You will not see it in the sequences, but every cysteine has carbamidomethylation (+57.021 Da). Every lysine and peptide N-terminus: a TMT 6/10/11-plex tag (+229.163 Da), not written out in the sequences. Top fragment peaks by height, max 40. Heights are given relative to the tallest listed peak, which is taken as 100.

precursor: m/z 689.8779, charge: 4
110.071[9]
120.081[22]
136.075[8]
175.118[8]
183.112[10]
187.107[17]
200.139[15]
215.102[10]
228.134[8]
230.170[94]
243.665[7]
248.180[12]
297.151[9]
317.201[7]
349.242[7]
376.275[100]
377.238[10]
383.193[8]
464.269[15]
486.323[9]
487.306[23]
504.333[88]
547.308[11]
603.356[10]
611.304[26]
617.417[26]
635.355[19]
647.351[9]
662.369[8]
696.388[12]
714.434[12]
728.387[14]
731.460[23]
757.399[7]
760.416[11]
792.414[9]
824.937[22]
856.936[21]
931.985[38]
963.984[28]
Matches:
1. FSM(ox)PGFKGEGAEVDVNLQK [0.99]
Modifications: oxidation on M3
Chemical formula: C115[13C]12H201N26[15N]3O36S
Precursor error: +0.1 ppm
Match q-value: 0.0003
Organism: Mus musculus
Order not fixed by the main ion series: P4-K7, G8-E9, G10-A11, V13-D14
Assignments:
120.081  immonium F
187.107  VD-CO internal
200.139  NL-CO internal
215.102  VD internal
228.134  NL internal
230.170  cleaved tag
349.242  a1
376.275  y1
377.238  b1
464.269  b2
486.323  y2-H2O
487.306  y2-NH3
504.333  y2
547.308  b3-CH4SO
611.304  b3
617.417  y3
635.355  b7^2
714.434  y4-NH3
728.387  b9^2
731.460  y4
792.414  b11^2
856.936  b12^2
963.984  b14^2

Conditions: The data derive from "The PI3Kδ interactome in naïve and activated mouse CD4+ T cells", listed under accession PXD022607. The sample was prepared from Mus musculus. Recorded for this sample: material: CD4+ T cell blasts; extract: streptavidin affinity purification; mixed: p110δ-AviTag vs control pull-down, unstimulated vs TCR-stimulated. The sample was digested using trypsin. Acquisition details: instrument Q Exactive Plus, fragmentation HCD.